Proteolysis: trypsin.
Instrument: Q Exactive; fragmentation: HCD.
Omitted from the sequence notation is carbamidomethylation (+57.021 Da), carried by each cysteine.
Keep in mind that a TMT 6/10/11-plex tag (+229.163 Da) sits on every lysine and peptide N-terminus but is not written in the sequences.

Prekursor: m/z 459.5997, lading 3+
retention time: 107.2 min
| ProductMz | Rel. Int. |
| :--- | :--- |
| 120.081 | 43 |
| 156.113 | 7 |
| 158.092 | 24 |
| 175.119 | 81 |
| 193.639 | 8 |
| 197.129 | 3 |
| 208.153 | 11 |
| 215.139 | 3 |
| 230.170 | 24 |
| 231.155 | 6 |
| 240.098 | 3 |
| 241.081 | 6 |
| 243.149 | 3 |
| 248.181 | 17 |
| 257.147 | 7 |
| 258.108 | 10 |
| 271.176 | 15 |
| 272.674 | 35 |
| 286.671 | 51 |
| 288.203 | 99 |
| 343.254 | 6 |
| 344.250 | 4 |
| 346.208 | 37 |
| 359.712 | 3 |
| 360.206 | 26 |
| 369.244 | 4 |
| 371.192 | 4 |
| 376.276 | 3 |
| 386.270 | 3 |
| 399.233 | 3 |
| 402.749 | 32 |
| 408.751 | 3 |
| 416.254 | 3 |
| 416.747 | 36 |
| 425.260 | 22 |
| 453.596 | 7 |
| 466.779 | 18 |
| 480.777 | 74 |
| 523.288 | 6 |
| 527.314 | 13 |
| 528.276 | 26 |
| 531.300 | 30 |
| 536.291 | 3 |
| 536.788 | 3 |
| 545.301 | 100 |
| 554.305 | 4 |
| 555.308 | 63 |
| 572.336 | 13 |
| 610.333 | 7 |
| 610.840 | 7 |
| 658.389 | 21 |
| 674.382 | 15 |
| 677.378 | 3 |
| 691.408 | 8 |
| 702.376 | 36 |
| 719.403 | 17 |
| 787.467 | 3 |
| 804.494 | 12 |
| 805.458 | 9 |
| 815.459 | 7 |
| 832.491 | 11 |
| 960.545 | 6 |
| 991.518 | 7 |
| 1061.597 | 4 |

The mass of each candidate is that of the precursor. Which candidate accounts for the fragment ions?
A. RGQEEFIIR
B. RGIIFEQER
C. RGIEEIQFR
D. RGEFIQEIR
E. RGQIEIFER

D

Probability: 99%
Interpreted peaks:
120.081 → imm(F)
158.092 → y1-NH3
175.119 → y1
193.639 → b1²⁺
230.170 → cleaved tag
240.098 → int. QE-H2O
258.108 → int. QE
271.176 → y2-NH3
286.671 → b3²⁺
288.203 → y2
360.206 → b4²⁺
371.192 → int. IQE
386.270 → b1
399.233 → y3-H2O
416.747 → b5²⁺
453.596 → parent-H2O³⁺
480.777 → b6²⁺
528.276 → y4-NH3
536.291 → b7-H2O²⁺
536.788 → b7-NH3²⁺
545.301 → y4
555.308 → b3-NH3
572.336 → b3
658.389 → y5
691.408 → a4
702.376 → b4-NH3
719.403 → b4
804.494 → a5
805.458 → y6
815.459 → b5-NH3
832.491 → b5
960.545 → b6
991.518 → y8